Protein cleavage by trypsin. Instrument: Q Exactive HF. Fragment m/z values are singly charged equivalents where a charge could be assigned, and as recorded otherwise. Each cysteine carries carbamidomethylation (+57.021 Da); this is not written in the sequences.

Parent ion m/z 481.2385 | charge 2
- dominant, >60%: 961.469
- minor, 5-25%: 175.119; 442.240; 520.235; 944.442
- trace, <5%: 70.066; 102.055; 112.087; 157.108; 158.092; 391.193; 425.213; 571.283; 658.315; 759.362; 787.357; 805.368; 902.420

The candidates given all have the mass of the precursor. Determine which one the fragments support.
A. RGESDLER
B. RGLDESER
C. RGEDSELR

It is B, RGLDESER. b and y ion matches: 4 for A, 8 for B and 3 for C.

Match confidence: 0.99
Fragment matches:
ion	m/z
imm(E)	102.055
imm(R-NH3)	112.087
y1-H2O	157.108
y1-NH3	158.092
y1	175.119
y3	391.193
b4-NH3	425.213
b4	442.240
y4	520.235
b5	571.283
b6	658.315
a7	759.362
b7	787.357
y7	805.368
parent	961.469